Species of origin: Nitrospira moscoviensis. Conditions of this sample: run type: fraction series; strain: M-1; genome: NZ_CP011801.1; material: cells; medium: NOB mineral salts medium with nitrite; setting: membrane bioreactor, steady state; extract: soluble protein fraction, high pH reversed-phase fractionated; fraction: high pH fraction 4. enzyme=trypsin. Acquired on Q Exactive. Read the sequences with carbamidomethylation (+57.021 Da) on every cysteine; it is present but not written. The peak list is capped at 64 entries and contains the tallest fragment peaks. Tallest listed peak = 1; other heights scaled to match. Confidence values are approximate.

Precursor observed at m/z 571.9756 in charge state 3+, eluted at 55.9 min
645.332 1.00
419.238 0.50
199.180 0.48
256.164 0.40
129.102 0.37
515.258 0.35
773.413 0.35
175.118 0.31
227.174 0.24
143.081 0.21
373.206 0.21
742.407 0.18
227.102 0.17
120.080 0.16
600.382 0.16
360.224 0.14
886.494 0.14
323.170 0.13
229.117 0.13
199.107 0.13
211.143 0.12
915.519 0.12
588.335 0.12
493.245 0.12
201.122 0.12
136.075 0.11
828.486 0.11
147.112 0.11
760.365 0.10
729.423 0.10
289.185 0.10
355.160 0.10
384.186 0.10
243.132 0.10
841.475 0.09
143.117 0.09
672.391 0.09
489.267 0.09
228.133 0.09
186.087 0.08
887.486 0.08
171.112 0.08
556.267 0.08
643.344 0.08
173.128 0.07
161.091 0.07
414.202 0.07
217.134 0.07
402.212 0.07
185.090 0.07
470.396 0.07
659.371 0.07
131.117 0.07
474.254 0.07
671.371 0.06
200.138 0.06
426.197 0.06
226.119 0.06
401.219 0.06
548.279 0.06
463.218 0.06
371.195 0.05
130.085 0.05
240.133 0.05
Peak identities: 175.12 [y1], 419.24 [y3], 548.28 [y4], 645.33 [y5], 323.17 [y5 2+], 760.37 [y6], 671.37 [b7], 742.41 [b8], 841.48 [b9], 402.21 [y3-NH3], 211.14 [b2-NH3], 120.08 [imm(F)]
Putative peptide: VKAGDTVAVIDPEPFR
Probability: 99%
Modifications: none | Share of listed intensity explained: 30% | Cleavages seen: 8 of 15 | Protein: Putative Efflux transporter, RND family, MFP subunit, Macrolide-specific efflux protein (macA, A0A0K2G941) | Protein positions: 80-95 | Neutral mass: 1712.905 Da